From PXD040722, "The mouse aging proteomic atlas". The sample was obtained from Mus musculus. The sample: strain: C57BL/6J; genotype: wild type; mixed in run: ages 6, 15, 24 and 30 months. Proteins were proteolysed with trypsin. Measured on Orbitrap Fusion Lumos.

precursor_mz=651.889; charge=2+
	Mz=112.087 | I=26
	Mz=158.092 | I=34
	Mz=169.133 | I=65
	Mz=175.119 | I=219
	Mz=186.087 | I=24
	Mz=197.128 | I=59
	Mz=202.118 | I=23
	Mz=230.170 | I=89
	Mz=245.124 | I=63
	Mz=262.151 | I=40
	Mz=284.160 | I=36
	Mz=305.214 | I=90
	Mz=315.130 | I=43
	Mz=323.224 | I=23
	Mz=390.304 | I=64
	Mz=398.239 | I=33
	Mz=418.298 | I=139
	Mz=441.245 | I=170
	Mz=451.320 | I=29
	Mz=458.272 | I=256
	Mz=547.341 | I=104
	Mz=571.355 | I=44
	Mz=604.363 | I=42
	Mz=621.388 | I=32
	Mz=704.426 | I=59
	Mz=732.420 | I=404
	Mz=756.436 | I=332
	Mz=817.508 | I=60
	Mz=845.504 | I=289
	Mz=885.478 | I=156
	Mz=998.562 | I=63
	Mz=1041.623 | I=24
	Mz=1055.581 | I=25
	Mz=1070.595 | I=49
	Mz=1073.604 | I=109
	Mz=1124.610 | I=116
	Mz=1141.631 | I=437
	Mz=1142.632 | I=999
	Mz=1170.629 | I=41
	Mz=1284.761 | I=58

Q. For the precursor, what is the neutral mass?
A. 1301.763 Da, obtained as 2 × (m/z − 1.00728).

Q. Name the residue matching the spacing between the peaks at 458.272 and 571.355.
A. A gap of 113.083 fits leucine or isoleucine (L/I), residue mass 113.084.

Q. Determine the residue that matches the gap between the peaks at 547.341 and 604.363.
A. Observed difference: 57.022. Matching residue: glycine (G). Residue mass: 57.021.

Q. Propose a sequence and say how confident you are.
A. [+304.2071]-LEGQIPVSR
Certainty: 99%
Next best: nothing close

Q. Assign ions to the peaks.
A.
immonium R-NH3: 112.087
y1-NH3: 158.092
int(PV-CO): 169.133
y1: 175.119
int(GQ): 186.087
int(PV): 197.128
y2-NH3: 245.124
y2: 262.151
int(PVS): 284.160
intact tag: 305.214
int(EGQ): 315.130
a1: 390.304
b1: 418.298
y4-NH3: 441.245
y4: 458.272
b2: 547.341
y5: 571.355
b3: 604.363
a4: 704.426
b4: 732.420
y7: 756.436
a5: 817.508
b5: 845.504
y8: 885.478
b7: 1041.623

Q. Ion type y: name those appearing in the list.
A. y1, y2, y4, y5, y7 and y8.

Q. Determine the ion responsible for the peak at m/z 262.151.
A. m/z 262.151 = y2; the last 2 residues (SR), charge 1+.